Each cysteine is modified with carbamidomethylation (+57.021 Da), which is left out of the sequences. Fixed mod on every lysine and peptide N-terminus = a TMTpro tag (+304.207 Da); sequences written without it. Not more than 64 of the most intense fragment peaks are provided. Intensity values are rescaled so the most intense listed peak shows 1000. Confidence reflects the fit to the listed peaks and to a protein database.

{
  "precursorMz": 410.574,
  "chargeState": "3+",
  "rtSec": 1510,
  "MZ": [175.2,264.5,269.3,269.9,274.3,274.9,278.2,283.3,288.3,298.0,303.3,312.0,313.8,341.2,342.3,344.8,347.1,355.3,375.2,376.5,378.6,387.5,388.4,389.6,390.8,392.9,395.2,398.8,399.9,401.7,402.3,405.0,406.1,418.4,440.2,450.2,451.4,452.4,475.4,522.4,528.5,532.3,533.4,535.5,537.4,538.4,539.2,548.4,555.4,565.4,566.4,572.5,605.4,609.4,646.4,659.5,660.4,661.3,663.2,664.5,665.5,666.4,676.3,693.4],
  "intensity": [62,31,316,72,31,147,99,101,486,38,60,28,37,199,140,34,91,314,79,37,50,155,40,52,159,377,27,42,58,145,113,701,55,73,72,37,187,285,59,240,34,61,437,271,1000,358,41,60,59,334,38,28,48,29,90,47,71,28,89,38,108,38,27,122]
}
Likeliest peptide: FLQPHQR
Match confidence: 98%
Modified residues: only the fixed ones; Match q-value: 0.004; Precursor neutral mass: 1228.700 Da
Assignments:
175.2  y1 +R
303.3  y2 +Q
440.2  y3 +H
537.4  y4 +P
269.3  y4++
452.4  b1 +F
565.4  b2 +L
283.3  b2++
693.4  b3 +Q
665.5  y5 or a3
405.0  precursor-H2O+++
538.4  y4 13C
566.4  b2 13C

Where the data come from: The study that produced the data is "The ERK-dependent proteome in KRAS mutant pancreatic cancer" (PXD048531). This one is from Homo sapiens. The sample: material: cultured cells; health: pancreatic ductal adenocarcinoma (KRAS mutant); extract: total peptides (global proteome); multiplexed conditions: SCH772984 1 uM vs vehicle (DMSO), 1 h and 24 h; fraction: 15. Peptides were generated by digestion with trypsin. Instrument used: Orbitrap Fusion Lumos. Fragmentation used: CID. The fragment scans are low resolution (about ±0.5 m/z).